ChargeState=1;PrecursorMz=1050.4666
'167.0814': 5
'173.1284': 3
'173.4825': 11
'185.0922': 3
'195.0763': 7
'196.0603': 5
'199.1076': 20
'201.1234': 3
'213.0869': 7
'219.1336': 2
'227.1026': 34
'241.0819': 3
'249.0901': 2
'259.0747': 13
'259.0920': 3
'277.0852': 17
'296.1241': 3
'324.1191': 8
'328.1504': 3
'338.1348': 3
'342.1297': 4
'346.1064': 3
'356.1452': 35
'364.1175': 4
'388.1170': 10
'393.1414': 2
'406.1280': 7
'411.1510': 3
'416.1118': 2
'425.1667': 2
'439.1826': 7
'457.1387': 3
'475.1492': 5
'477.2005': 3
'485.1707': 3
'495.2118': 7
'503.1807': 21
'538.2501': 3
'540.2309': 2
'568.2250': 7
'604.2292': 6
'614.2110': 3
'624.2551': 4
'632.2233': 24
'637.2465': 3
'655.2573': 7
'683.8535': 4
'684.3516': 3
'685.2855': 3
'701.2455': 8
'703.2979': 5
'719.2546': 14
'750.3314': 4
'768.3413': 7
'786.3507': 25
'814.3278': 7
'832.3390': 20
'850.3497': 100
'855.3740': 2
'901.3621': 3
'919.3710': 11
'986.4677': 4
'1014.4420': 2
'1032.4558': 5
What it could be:
1. SLPEEM(ox)ESL (0.99)
Elemental formula: C43H71N9O19S; Theoretical neutral mass: 1049.4587 Da; Error: +0.6 ppm; Intensity explained: 60%; Bonds covered: 6 of 8; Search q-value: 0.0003; Observed mass: 1049.459 Da
Peaks accounted for: {"a_2+": 173.1284, "b_2+": 201.1234, "y_2+": 219.1336, "int(PEE-H2O)": 338.1348, "int(M(ox)ES-H2O)": 346.1064, "int(PEE)": 356.1452, "int(M(ox)ES)": 364.1175, "int(EEM(ox)-H2O)": 388.1170, "int(EEM(ox))": 406.1280, "y_4-H2O+": 477.2005, "y_4+": 495.2118, "int(PEEM(ox))": 503.1807, "b_5-H2O+": 538.2501, "y_5+": 624.2551, "int(PEEM(ox)E)": 632.2233, "b_6-H2O+": 685.2855, "b_6+": 703.2979, "int(PEEM(ox)ES)": 719.2546, "b_7-CH4SO+": 768.3413, "y_7-CH4SO+": 786.3507, "b_7-H2O+": 814.3278, "b_7+": 832.3390, "y_7+": 850.3497, "b_8-CH4SO+": 855.3740, "b_8-H2O+": 901.3621, "b_8+": 919.3710, "p-CH4SO+": 986.4677, "p-H2O+": 1032.4558}

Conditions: Organism of origin: Homo sapiens. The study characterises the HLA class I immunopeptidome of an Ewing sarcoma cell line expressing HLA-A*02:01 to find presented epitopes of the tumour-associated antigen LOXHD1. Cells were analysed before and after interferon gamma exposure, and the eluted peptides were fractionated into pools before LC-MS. The peptides went into the measurement without being digested by a protease. The instrument was Orbitrap Fusion, and the fragmentation method was HCD.